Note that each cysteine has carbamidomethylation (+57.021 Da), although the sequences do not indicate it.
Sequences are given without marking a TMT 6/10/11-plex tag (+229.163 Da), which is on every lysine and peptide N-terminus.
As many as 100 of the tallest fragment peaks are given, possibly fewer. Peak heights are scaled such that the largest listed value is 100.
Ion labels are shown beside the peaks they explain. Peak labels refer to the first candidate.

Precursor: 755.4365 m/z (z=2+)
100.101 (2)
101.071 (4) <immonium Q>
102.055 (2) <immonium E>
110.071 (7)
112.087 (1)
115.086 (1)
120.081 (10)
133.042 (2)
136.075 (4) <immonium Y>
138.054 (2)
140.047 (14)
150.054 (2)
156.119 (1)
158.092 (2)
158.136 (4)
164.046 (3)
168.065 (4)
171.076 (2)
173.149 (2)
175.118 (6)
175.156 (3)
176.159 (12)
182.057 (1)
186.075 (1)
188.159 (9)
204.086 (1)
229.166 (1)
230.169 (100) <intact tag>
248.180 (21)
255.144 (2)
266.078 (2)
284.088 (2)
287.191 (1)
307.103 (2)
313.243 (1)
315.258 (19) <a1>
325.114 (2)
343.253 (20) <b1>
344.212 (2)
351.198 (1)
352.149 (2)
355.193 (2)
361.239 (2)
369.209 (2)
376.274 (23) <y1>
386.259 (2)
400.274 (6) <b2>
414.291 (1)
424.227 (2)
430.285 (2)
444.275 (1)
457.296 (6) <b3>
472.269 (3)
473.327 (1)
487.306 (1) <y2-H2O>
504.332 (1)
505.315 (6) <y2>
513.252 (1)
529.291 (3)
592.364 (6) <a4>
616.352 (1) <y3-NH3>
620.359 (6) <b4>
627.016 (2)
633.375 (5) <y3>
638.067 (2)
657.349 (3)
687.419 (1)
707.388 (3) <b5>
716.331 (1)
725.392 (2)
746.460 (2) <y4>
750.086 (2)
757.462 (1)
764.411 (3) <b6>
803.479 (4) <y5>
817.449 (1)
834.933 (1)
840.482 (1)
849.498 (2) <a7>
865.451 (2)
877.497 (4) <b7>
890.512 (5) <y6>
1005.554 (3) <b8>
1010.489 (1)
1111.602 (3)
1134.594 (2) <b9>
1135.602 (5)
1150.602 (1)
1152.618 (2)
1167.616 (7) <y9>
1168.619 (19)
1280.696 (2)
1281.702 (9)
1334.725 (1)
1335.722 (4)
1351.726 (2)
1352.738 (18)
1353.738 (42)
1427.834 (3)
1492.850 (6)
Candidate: IGGYSGLQEK (almost certain, 99%)
Mods: only the fixed ones | Theoretical neutral mass: 1508.8604 Da | Protein's organism: Nematostella vectensis | Precursor neutral mass: 1508.858 Da | Order not fixed by the main ion series: none

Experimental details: This one is from Nematostella vectensis. The sample: material: decellularized mesoglea (extracellular matrix). Peptides were generated by digestion with trypsin. Instrument for these spectra: Q Exactive.